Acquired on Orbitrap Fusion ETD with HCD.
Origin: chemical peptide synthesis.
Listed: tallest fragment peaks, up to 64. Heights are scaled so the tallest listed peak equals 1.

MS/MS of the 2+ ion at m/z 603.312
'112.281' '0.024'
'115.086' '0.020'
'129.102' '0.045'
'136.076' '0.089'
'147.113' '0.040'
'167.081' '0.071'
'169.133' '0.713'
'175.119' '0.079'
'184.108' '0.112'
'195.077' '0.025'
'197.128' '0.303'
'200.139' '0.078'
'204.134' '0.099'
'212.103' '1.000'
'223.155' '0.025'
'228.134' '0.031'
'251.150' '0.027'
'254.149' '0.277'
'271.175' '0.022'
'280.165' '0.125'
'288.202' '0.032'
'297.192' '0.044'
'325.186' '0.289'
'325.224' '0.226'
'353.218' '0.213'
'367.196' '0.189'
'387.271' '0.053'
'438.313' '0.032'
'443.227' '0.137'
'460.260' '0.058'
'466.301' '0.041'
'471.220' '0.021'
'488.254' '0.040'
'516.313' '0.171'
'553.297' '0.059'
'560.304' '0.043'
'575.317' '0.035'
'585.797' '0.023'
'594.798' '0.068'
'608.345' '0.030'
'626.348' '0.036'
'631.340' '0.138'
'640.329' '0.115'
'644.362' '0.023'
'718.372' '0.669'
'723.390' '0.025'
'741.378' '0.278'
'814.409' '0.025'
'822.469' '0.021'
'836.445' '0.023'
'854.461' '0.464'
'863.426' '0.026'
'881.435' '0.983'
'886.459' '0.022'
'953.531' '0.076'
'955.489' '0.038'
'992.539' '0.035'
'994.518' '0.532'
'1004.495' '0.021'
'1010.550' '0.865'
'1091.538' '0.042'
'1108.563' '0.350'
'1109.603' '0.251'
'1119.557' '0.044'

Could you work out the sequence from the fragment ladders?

The precursor has m/z 603.312 and charge 2+, which gives a neutral mass of 1204.609 Da.

The y-ion series, read from the C-terminus, with a start of 19.018 (water plus a proton):
y1 175.119: +156.101 = R
y2 288.202: +113.083 = L/I
y3 387.271: +99.069 = V
y4 516.313: +129.042 = E
y5 631.340: +115.027 = D
y6 718.372: +87.032 = S
y7 881.435: +163.063 = Y
y8 994.518: +113.083 = L/I
y9 1108.563: +114.045 = N
End of the y ladder to MH+: 97.05 = P

We read the b series from the N-terminus, starting from a proton (1.007):
b2 212.103: +211.096 = perhaps N + P (order unknown)
b3 325.186: +113.083 = L/I
b4 488.254: +163.068 = Y

The match is PNIYSDEVLR (calculated mass 1204.609 Da). The steps do not tell L from I, so the letters chosen there are not shown by the ladders.

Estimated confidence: 99%
Peak labels:
| m/z | ion |
|---|---|
| 212.103 | b(2) |
| 881.435 | y(7) |
| 718.372 | y(6) |
| 994.518 | y(8) |
| 1108.563 | y(9) |
| 325.186 | b(3) |
| 516.313 | y(4) |
| 631.340 | y(5) |
| 184.108 | a(2) |
| 136.076 | Y immonium |
| 175.119 | y(1) |
| 200.139 | int(NI-CO) |
| 594.798 | precursor-NH3(2+) |
| 460.260 | a(4) |
| 387.271 | y(3) |
| 297.192 | a(3) |
| 1091.538 | y(9)-NH3 |
| 488.254 | b(4) |
| 288.202 | y(2) |
| 228.134 | int(NI) |
| 863.426 | y(7)-H2O |
| 195.077 | b(2)-NH3 |
| 271.175 | y(2)-NH3 |
| 471.220 | b(4)-NH3 |